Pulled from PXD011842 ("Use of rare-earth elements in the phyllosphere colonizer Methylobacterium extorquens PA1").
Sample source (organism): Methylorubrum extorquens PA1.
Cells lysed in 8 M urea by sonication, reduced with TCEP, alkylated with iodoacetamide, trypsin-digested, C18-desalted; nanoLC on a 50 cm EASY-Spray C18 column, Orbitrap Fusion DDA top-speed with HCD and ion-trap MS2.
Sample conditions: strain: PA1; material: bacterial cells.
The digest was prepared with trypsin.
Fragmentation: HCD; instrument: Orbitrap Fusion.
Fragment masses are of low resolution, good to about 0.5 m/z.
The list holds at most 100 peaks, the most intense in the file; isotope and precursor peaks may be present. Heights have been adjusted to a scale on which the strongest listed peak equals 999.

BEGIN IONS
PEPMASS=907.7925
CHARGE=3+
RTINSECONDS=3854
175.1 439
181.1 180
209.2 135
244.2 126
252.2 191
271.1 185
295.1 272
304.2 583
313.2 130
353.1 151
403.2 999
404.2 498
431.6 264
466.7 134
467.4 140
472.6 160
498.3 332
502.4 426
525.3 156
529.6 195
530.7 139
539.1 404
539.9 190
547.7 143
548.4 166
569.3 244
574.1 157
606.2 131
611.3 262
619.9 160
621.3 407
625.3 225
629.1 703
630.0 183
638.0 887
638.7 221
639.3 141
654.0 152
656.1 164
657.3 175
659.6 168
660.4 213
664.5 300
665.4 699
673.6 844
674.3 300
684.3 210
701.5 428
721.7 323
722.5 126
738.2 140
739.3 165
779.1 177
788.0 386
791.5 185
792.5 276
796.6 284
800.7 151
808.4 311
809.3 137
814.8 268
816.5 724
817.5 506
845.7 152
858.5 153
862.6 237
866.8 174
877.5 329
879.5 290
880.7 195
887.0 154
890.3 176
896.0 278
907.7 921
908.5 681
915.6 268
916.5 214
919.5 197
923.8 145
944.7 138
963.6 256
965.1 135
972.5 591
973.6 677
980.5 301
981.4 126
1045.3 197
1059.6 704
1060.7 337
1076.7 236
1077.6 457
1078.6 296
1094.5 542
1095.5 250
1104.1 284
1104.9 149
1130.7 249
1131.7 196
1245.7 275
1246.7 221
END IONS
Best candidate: [Carbamidomethyl]-QIAMHVAATNPTALDASGVDQAVVER
Chance of being right: 0.50
Close rivals: none of these, probability 0.50
Assignments: 175.1 (y_1); 304.2 (y_2); 403.2 (y_3); 502.4 (y_4); 701.5 (y_6); 816.5 (y_7); 915.6 (y_8); 972.5 (y_9); 1059.6 (y_10); 1130.7 (y_11); 1245.7 (y_12); 814.8 (y_16²⁺); 808.4 (b_7); 879.5 (b_8); 980.5 (b_9); 1094.5 (b_10); 739.3 (b_14²⁺); 796.6 (b_15²⁺); 684.3 (y_6-NH3); 809.3 (b_7 iso1); 880.7 (b_8 iso1); 981.4 (b_9 iso1); 1060.7 (y_10 iso1); 1095.5 (b_10 iso1); 1131.7 (y_11 iso1); 1246.7 (y_12 iso1)